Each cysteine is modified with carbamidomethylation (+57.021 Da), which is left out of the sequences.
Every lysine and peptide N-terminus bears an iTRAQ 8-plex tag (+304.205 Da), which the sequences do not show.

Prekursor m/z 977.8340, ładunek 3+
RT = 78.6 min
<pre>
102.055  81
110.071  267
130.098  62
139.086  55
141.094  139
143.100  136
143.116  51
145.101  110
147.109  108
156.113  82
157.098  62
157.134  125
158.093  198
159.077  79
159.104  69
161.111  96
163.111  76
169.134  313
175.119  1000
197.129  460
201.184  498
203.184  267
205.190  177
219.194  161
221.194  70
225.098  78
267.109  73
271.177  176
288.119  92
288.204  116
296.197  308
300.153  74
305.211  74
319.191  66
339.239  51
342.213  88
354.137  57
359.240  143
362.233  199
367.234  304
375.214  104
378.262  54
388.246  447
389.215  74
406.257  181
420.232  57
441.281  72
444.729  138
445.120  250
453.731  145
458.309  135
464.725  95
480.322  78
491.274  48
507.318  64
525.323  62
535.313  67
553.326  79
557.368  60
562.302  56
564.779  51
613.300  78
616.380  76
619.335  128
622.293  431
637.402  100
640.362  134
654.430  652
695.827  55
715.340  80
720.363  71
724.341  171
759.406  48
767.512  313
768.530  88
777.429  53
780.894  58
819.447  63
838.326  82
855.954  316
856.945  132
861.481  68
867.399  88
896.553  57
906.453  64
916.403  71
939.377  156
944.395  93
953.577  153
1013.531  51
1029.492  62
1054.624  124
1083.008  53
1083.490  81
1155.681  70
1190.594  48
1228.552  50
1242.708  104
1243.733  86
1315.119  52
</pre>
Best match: TFSHELSDFGLESTTGEIPVVAIR with a sodium ion in place of a proton (+21.982 Da) (unlocalised)
Estimated probability: 0.90
Source protein: Protein disulfide-isomerase A3 (Pdia3, P11598); Precursor neutral mass: 2930.480 Da
Assigned peaks: 175.12 -> y1, 288.20 -> y2, 359.24 -> y3, 458.31 -> y4, 557.37 -> y5, 654.43 -> y6, 767.51 -> y7, 896.55 -> y8, 953.58 -> y9, 1054.62 -> y10, 1155.68 -> y11, 1242.71 -> y12, 1013.53 -> y19 2+, 406.26 -> b1, 553.33 -> b2, 640.36 -> b3, 777.43 -> b4, 389.22 -> b4 2+, 906.45 -> b5, 453.73 -> b5 2+, 622.29 -> b8 2+, 695.83 -> b9 2+, 724.34 -> b10 2+, 780.89 -> b11 2+, 1083.01 -> b17 2+, 158.09 -> y1-NH3, 271.18 -> y2-NH3, 342.21 -> y3-NH3, 441.28 -> y4-NH3, 637.40 -> y6-NH3, 535.31 -> b2-H2O, 759.41 -> b4-H2O, 444.73 -> b5-H2O 2+, 613.30 -> b8-H2O 2+, 715.34 -> b10-H2O 2+, 378.26 -> a1, 525.32 -> a2, 159.08 -> int TG, 169.13 -> int PV-CO, 197.13 -> int PV, 225.10 -> int SH, 267.11 -> int HE, 288.12 -> int TGE, 296.20 -> int PVV, 300.15 -> int GLE, 354.14 -> int SHE, 367.23 -> int PVVA, 480.32 -> int PVVAI, 102.06 -> imm(E), 110.07 -> imm(H), 305.21 -> whole tag

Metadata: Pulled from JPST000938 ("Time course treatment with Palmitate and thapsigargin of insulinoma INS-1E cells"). Sample: Rattus rattus. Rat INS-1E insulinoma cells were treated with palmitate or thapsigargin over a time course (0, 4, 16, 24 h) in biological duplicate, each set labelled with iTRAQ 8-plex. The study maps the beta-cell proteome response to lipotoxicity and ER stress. Sample details: material: INS-1E insulinoma cells; strain: INS-1E. Proteolysis was carried out with trypsin. Instrument: LTQ Orbitrap Velos; fragmentation: HCD.